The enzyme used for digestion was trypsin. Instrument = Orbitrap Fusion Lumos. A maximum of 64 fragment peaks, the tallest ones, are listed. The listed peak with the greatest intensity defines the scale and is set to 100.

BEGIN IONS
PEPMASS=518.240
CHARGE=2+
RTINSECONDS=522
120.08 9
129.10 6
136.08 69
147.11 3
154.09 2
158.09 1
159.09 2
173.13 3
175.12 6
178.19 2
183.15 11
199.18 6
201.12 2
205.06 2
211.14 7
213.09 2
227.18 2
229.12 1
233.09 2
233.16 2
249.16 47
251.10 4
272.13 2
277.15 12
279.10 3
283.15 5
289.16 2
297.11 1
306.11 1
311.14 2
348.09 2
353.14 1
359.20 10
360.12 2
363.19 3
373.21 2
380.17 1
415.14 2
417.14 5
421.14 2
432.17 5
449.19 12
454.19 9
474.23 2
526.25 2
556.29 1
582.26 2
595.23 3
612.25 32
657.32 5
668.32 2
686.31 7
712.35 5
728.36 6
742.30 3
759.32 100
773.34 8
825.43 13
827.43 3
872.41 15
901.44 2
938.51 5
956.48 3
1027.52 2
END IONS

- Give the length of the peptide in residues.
  Residues: 7.

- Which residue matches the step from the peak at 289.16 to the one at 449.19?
  With a residue mass of 160.03, cysteine (C) with carbamidomethylation matches the gap of 160.03.

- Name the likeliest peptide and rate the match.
  YLFYC[Carbamidomethyl]NR (confidence 99%)

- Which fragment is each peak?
  759.32 = y5, 136.08 = imm. Y, 249.16 = a2, 612.25 = y4, 872.41 = y6, 449.19 = y3, 277.15 = b2, 120.08 = imm. F, 175.12 = y1, 432.17 = y3-NH3, 742.30 = y5-NH3, 595.23 = y4-NH3, 289.16 = y2, 311.14 = int FY, 272.13 = y2-NH3, 380.17 = y5++, 158.09 = y1-NH3

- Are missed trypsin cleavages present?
  The peptide contains none.

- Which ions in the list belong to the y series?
  y1, y2, y3, y4, y5 and y6.

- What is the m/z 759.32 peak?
  The identity of the m/z 759.32 peak is y5: the last 5 residues (FYCNR), charge 1+.

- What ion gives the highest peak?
  m/z 759.32 is labelled y5, which refers to the last 5 residues (FYCNR), charge 1+.